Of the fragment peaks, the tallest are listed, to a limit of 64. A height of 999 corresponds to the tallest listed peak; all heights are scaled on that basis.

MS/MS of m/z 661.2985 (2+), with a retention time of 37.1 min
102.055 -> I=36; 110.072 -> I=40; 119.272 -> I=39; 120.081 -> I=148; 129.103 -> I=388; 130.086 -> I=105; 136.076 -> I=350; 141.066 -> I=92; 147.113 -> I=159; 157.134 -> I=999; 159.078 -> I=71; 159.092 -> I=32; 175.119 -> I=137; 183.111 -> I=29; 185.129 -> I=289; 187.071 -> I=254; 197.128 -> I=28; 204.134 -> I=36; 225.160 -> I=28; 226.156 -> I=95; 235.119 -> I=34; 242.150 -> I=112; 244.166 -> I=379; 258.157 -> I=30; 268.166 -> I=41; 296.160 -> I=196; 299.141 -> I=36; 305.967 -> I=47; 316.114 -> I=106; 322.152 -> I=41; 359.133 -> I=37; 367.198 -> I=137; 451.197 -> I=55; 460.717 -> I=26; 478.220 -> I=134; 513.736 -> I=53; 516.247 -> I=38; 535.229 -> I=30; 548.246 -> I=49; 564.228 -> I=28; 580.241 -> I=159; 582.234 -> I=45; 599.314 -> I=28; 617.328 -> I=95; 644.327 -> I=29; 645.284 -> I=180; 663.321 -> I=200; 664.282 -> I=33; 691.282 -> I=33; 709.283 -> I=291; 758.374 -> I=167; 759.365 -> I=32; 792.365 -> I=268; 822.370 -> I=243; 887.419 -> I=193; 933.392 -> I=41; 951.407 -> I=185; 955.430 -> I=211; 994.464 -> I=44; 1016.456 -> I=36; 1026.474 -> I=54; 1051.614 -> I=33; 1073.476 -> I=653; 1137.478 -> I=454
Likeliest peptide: AIGEELEEEM(+15.99)R, 0.99
Calculated monoisotopic mass: 1320.5867 Da | Error: -3.3 ppm | Matched intensity: 49% | Bonds covered: 9 of 10 | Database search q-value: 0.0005 | Organism: Clostridioides difficile
Fragment annotation:
ion	m/z
a2	157.134
y9-CH4SO	1073.476
y9	1137.478
y5	709.283
b2	185.129
y6	822.370
y7	951.407
y5-CH4SO	645.284
y6-CH4SO	758.374
y4	580.241
y1	175.119
b3	242.150
internal-GEE	316.114
y3	451.197
y2	322.152
y7-H2O	933.392
y8-CH4SO	1016.456
Imm-E	102.055
y5-H2O	691.282
y2-CH4SO	258.157

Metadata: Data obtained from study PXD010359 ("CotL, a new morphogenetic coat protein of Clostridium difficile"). Taxonomy: Clostridioides difficile 630. Sample details: strain: 630; material: spores; extract: total spore proteins, urea 8 M. Enzyme: trypsin. The measurements used Q Exactive HF as the mass spectrometer and HCD for fragmentation.